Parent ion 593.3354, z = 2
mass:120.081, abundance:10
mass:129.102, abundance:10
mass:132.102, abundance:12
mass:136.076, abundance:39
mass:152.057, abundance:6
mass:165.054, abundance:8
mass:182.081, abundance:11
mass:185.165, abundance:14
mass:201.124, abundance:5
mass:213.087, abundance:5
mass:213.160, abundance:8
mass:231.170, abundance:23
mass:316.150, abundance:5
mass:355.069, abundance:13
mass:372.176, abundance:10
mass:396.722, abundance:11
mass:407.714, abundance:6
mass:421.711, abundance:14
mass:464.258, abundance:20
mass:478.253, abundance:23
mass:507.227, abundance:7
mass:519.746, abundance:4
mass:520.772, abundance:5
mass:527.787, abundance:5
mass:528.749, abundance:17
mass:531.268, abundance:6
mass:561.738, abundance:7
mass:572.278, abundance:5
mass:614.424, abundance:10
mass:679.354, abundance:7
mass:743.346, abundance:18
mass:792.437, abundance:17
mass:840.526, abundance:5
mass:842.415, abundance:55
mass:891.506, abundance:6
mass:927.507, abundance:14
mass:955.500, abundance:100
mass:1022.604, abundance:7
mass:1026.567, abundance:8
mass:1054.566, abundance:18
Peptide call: YPNRPDVLVL - 99%
PTMs: none; Precursor mass error: +0.7 ppm; Cleavages seen: 6 of 9; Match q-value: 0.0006; Protein: Antigen peptide transporter 1 (TAP1, Q03518); Protein positions: 512-521; Precursor neutral mass: 1184.656 Da
Peak assignments: 132.10 = y1; 136.08 = Y immonium; 213.09 = int. PD; 213.16 = y2-18; 231.17 = y2; 372.18 = b6^2+; 421.71 = b7^2+; 478.25 = b8^2+; 527.79 = b9^2+; 531.27 = b4; 679.35 = int. PNRPDV; 743.35 = b6; 842.42 = b7; 927.51 = a8; 955.50 = b8; 1022.60 = y9; 1026.57 = a9; 1054.57 = b9

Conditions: Source organism: Homo sapiens. Experimental condition: extract: HLA-I bound peptides (immunoprecipitation). Note that the peptides were measured with no protease digestion. Fragment spectra were generated by HCD and measured on Orbitrap Fusion Lumos.